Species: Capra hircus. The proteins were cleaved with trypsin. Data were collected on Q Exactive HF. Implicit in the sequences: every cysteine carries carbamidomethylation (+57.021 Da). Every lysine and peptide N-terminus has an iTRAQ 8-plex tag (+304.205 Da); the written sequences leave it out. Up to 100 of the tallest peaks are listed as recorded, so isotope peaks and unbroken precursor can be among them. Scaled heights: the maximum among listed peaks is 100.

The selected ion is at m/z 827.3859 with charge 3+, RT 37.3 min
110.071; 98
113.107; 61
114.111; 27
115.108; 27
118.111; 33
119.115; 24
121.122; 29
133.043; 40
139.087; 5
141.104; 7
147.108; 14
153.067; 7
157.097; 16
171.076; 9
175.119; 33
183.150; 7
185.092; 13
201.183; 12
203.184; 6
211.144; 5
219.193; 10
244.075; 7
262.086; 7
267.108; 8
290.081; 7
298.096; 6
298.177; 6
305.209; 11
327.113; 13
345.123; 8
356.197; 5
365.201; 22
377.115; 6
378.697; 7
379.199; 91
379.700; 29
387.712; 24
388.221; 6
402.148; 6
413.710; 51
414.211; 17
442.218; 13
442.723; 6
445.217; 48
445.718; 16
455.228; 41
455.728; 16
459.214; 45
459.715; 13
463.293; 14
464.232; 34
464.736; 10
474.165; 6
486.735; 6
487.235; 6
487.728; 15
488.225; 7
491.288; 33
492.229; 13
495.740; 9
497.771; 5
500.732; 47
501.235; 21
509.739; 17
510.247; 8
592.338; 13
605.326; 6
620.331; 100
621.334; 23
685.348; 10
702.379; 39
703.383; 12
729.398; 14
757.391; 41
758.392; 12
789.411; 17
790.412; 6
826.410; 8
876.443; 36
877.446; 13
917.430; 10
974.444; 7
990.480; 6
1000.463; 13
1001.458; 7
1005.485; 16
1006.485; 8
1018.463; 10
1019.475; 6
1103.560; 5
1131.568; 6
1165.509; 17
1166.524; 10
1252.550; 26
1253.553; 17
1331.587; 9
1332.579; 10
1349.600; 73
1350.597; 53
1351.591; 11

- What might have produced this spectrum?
  WEHCTIPSCESSPLSTER (near certain)

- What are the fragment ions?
  110.071 immonium H; 113.107 reporter ion; 114.111 reporter ion; 115.108 reporter ion; 118.111 reporter ion; 119.115 reporter ion; 121.122 reporter ion; 133.043 immonium C(cam); 157.097 PS-CO internal; 175.119 y1; 183.150 IP-CO internal; 185.092 PS internal; 211.144 IP internal; 244.075 CT-H2O internal; 262.086 CT internal; 267.108 EH internal; 290.081 CE internal; 298.096 HC internal; 298.177 IPS internal; 327.113 PSC-H2O internal; 345.123 PSC internal; 377.115 SCE internal; 379.199 b3++; 379.700 b3++ M+1; 459.214 b4++; 459.715 b4++ M+1; 463.293 a1; 474.165 PSCE internal; 491.288 b1; 500.732 b5-H2O++; 501.235 b5-H2O++ M+1; 509.739 b5++; 592.338 a2; 605.326 y5; 620.331 b2; 621.334 b2 M+1; 685.348 y6-NH3; 702.379 y6; 703.383 y6 M+1; 729.398 a3; 757.391 b3; 758.392 b3 M+1; 789.411 y7; 790.412 y7 M+1; 876.443 y8; 877.446 y8 M+1; 917.430 b4; 990.480 a5; 1000.463 b5-H2O; 1001.458 b5-H2O M+1; 1005.485 y9; 1006.485 y9 M+1; 1018.463 b5; 1019.475 b5 M+1; 1103.560 a6; 1131.568 b6; 1165.509 y10; 1252.550 y11; 1253.553 y11 M+1; 1331.587 y12-H2O; 1332.579 y12-NH3; 1349.600 y12; 1350.597 y12 M+1; 1351.591 y12 M+2

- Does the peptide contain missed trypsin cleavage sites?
  No site was missed.